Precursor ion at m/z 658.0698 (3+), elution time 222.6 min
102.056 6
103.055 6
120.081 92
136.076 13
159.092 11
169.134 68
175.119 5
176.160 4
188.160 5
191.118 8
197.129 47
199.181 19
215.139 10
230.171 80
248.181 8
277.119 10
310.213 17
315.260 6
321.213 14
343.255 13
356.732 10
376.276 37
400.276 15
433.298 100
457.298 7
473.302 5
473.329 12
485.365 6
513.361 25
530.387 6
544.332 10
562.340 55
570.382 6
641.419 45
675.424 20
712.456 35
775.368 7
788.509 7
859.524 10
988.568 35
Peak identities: {"y1 +K(+229.16)": 376.276, "y2 +G": 433.298, "y3 +E": 562.340, "y4 +I": 675.424, "y5 +L": 788.509, "b1 +(+229.16)-L": 343.255, "b2 +G": 400.276, "b3 +I": 513.361, "b4 +Q": 641.419, "b5 +A": 712.456, "b6 +F": 859.524, "b7 +E": 988.568, "y3-H2O": 544.332, "a1": 315.260, "a3": 485.365, "int(PV-CO)": 169.134, "int(PV)": 197.129, "int(FE)": 277.119, "int(PVL)": 310.213, "E immonium": 102.056, "F immonium": 120.081, "whole tag": 230.171}
Potential peptides:
1. (+229.16)-LGIQAFEPVLIEGK(+229.16), probability 99%
Modifications: a TMT 6/10/11-plex tag on the N-terminus and a TMT 6/10/11-plex tag on K14
Elemental formula: C87[13C]8H156N18[15N]2O24
Calculated monoisotopic mass: 1971.1810 Da
Precursor mass error: +3.3 ppm
Intensity explained: 82%
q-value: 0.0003
Neutral mass: 1971.188 Da
Order not shown by the fragments: P8-V9

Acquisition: Protease: trypsin. Measured on Q Exactive HF (HCD).